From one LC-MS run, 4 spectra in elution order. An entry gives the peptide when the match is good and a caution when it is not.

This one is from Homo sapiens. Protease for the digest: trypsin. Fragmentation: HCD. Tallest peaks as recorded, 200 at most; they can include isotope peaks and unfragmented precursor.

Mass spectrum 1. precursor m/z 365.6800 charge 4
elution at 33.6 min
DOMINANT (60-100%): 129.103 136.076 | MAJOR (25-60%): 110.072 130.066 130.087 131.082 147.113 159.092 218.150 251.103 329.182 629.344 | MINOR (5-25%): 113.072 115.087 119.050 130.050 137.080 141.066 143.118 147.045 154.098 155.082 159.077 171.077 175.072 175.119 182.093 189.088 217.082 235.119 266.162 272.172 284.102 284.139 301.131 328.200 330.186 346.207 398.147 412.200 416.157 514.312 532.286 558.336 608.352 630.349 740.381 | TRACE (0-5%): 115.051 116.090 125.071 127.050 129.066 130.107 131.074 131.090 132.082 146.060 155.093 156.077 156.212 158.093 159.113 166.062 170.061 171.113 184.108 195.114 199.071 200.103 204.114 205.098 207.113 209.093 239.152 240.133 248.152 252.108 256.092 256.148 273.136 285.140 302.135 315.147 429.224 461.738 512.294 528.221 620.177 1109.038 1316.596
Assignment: GTDYHKQ(deam)PWQAK
Confidence in the match: firm, 99%
Mods: deamidation on Q7 | Molecular formula: C66H94N18O20 | Precursor error: +1.2 ppm | Observed mass: 1458.691 Da
What each peak is: y1 at 147.113, y2 at 218.150, y3 at 346.207, y4 at 532.286, y5 at 629.344, b2 at 159.077, y1-18 at 129.103, y1-17 at 130.087, y3-18 at 328.200, y3-17 at 329.182, b2-18 at 141.066, b3-18 at 256.092, a2 at 131.082, internal TD-28 at 189.088, internal TD-18 at 199.071, internal QA at 200.103, internal TD at 217.082, internal HK at 266.162, internal YH-28 at 273.136, internal PW at 284.139, internal YH at 301.131, internal WQ at 315.147, internal PWQ at 412.200, internal DYH at 416.157, internal YHK at 429.224, imm(H) at 110.072, imm(Y) at 136.076, imm(W) at 159.092, imm(Y) M+1 at 137.080, internal PW M+1 at 285.140, internal YH M+1 at 302.135, y3-17 M+1 at 330.186, y5 M+1 at 630.349

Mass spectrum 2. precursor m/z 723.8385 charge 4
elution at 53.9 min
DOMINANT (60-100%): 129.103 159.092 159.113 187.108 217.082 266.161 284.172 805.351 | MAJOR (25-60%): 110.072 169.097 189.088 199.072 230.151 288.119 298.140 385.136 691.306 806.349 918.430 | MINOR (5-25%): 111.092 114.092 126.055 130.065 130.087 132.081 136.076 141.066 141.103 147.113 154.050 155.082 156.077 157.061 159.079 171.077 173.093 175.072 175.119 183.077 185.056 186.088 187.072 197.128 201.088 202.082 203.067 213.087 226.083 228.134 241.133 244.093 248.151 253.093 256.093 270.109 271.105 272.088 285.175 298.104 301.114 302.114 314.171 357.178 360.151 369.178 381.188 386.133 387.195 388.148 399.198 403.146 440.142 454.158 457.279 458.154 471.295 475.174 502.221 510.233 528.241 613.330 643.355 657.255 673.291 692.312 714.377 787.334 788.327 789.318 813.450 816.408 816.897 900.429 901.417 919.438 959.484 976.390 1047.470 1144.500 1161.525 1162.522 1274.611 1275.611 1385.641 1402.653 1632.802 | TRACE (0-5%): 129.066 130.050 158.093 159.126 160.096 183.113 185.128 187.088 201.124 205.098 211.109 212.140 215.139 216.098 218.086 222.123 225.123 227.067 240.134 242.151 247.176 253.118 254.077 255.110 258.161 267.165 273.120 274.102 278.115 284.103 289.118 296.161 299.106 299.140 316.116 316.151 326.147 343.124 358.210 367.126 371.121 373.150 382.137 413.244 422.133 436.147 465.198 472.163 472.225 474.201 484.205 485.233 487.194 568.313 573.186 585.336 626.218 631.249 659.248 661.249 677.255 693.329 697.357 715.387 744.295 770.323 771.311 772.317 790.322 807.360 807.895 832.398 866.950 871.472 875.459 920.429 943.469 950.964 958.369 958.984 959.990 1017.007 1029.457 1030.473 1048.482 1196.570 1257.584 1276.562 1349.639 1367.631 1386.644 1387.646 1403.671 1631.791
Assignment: VSEADSSNADWVTKQLNEINYEDHK
Confidence in the match: firm, 99%
Mods: none | Molecular formula: C123H186N34O47 | Precursor error: +1.4 ppm | Observed mass: 2891.325 Da
What each peak is: y1 at 147.113, y2 at 284.172, y3 at 399.198, y4 at 528.241, y5 at 691.306, y6 at 805.351, y7 at 918.430, y8 at 1047.470, y9 at 1161.525, y10 at 1274.611, y11 at 1402.653, y13 at 1631.791, y13(2+) at 816.408, y15(2+) at 958.984, b2 at 187.108, b3 at 316.151, b4 at 387.195, b5 at 502.221, b10 at 976.390, y1-18 at 129.103, y1-17 at 130.087, y2-18 at 266.161, y3-18 at 381.188, y4-18 at 510.233, y5-18 at 673.291, y6-18 at 787.334, y6-17 at 788.327, y7-18 at 900.429, y7-17 at 901.417, y8-18 at 1029.457, y9-17 at 1144.500, y10-17 at 1257.584, y11-17 at 1385.641, y11-17(2+) at 693.329, y13-17(2+) at 807.895, b2-18 at 169.097, b3-18 at 298.140, b4-18 at 369.178, b5-18 at 484.205, b8-18 at 772.317, b10-18 at 958.369, a2 at 159.113, internal SS-18 at 157.061, internal NA-28 at 158.093, internal AD-28 at 159.079, internal EA-28 at 173.093, internal SS at 175.072, internal EA-18 at 183.077, internal VT-18 at 183.113, internal DS-18 at 185.056, internal NA at 186.088, internal AD at 187.072, internal SE-28 at 189.088, internal SE-18 at 199.072, internal EA at 201.088, internal VT at 201.124, internal SN at 202.082, internal DS at 203.067, internal TK-18 at 212.140, internal NE-28 at 216.098, internal SE at 217.082, internal NE-18 at 226.083, internal LN at 228.134, internal TK at 230.151, internal QL at 242.151, internal NE at 244.093, internal DH at 253.093, internal SNA-18 at 255.110, internal ADS-18 at 256.093, internal SEA-18 at 270.109, internal SNA at 273.120, internal ADS at 274.102, internal NY at 278.115, internal SEA at 288.119, internal EAD-18 at 298.104, internal NAD at 301.114, internal DW at 302.114, internal EAD at 316.116, internal LNE at 357.178, internal TKQ at 358.210, internal SSNA at 360.151, internal ADW at 373.150, internal EDH at 382.137, internal SNAD at 388.148, internal SEAD at 403.146, internal VTKQ at 457.279, internal TKQL at 471.295, internal QLNE at 485.233, internal NADW at 487.194, imm(H) at 110.072, imm(Y) at 136.076, imm(W) at 159.092, imm(W) M+1 at 160.096, internal SE M+1 at 218.086, y2-18 M+1 at 267.165, y2 M+1 at 285.175, internal EAD-18 M+1 at 299.106, b3-18 M+1 at 299.140, y5 M+1 at 692.312, y6 M+1 at 806.349, y7 M+1 at 919.438, y8 M+1 at 1048.482, y9 M+1 at 1162.522, y10 M+1 at 1275.611, y11-17 M+1 at 1386.644, y11-17 M+2 at 1387.646

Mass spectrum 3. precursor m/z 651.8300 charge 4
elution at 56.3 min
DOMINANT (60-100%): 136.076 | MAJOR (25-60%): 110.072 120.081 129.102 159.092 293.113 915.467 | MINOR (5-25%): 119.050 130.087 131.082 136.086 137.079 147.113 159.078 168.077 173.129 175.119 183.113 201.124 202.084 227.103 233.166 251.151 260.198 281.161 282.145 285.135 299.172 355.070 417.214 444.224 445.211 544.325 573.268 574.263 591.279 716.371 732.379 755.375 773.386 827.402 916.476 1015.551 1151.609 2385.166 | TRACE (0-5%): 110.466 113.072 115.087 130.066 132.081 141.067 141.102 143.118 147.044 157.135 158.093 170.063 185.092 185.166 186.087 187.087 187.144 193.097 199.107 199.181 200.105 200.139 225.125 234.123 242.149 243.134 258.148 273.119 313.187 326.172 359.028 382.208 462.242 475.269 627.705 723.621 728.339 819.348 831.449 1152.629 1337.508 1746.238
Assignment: QGLYELSASNFELHVAQGDHFIK selected as M+1
Confidence in the match: good, 90%
Mods: none | Molecular formula: C118H175N31O36 | Observed mass: 2603.291 Da (M+1 peak)
What each peak is: y1 at 147.113, y2 at 260.198, y4 at 544.325, y6 at 716.371, y7(3+) at 282.145, y8 at 915.467, y10 at 1151.609, b2 at 186.087, b3 at 299.172, b4 at 462.242, b5 at 591.279, y1-18 at 129.102, y1-17 at 130.087, y7-17 at 827.402, b2-18 at 168.077, b3-18 at 281.161, b4-18 at 444.224, b4-17 at 445.211, b5-18 at 573.268, b7-18 at 773.386, a2 at 158.093, internal SA-28 at 131.082, internal SA-18 at 141.067, internal SA at 159.078, internal LS-28 at 173.129, internal LS-18 at 183.113, internal AQ at 200.105, internal LS at 201.124, internal SN at 202.084, internal EL-18 at 225.125, internal EL at 243.134, internal LH at 251.151, internal ASN at 273.119, internal HF at 285.135, internal YE at 293.113, imm(H) at 110.072, imm(F) at 120.081, imm(Y) at 136.076, imm(Y) M+1 at 137.079, y8 M+1 at 916.476

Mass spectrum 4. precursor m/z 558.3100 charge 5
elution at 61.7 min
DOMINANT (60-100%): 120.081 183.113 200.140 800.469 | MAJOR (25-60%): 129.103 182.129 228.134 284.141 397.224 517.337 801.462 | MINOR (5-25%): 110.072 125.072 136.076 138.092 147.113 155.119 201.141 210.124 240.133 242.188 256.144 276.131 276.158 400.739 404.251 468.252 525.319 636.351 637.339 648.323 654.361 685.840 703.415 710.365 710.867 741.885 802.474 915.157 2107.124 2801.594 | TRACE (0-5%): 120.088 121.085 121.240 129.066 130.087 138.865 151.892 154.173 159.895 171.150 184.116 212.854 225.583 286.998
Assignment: QVPAHARDFHIN(deam)LFQVLPWLKEK
Confidence in the match: tentative, 45%
Other candidates: QVPAHARDFHINLFQ(deam)VLPWLKEK, speculative, 30%; QVPAHARDFHINLFQVLPWLKEK selected as M+1, speculative, 10%
Observed mass: 2786.514 Da
What each peak is, assuming the first: y1 at 147.113, y2 at 276.158, y3 at 404.251, y4 at 517.337, y5 at 703.415, y6 at 800.469, y6(2+) at 400.739, b2 at 228.134, y1-18 at 129.103, y1-17 at 130.087, b2-18 at 210.124, b12-17(2+) at 685.840, b13-18(2+) at 741.885, a2 at 200.140, internal LK at 242.188, internal PW-28 at 256.144, internal PW at 284.141, internal LPW at 397.224, internal PWLK at 525.319, internal PAHARD at 648.323, internal PWLKE at 654.361, imm(H) at 110.072, imm(F) at 120.081, imm(F) M+1 at 121.085, a2 M+1 at 201.141